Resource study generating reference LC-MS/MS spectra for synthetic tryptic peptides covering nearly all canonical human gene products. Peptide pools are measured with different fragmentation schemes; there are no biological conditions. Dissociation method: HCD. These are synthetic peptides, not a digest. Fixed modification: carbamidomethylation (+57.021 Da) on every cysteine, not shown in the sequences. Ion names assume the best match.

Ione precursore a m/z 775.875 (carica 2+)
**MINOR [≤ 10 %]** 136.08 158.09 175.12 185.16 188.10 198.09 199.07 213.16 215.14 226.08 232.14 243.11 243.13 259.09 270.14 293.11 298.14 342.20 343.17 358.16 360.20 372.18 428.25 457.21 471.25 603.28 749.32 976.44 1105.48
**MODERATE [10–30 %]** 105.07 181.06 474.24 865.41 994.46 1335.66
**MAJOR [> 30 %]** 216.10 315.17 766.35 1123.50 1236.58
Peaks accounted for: 175.12 = y1 +R, 232.14 = y2 +G, 360.20 = y3 +Q, 474.24 = y4 +N, 603.28 = y5 +E, 766.35 = y6 +Y, 865.41 = y7 +V, 994.46 = y8 +E, 1123.50 = y9 +E, 1236.58 = y10 +L, 1335.66 = y11 +V, 216.10 = b2 +SQ, 315.17 = b3 +V, 428.25 = b4 +L, 158.09 = y1-NH3, 343.17 = y3-NH3, 457.21 = y4-NH3, 749.32 = y6-NH3, 976.44 = y8-H2O, 1105.48 = y9-H2O, 198.09 = b2-H2O, 199.07 = b2-NH3, 298.14 = b3-NH3, 188.10 = a2, 185.16 = internal-VL-CO, 213.16 = internal-VL, 215.14 = internal-LE-CO, 243.11 = internal-NQ, 243.13 = internal-LE, 259.09 = internal-EE, 293.11 = internal-YE, 342.20 = internal-VLE, 358.16 = internal-EEV, 372.18 = internal-LEE, 471.25 = internal-VLEE, 136.08 = Imm-Y
Putative peptide: SQVLEEVYENQGR (confidence 99%)
Molecular formula: C65H103N19O25
Calculated mass: 1549.7372 Da
Intensity explained: 93%
Cleavages seen: 11 of 12
Precursor neutral mass: 1549.735 Da
Order not shown by the fragments: S1-Q2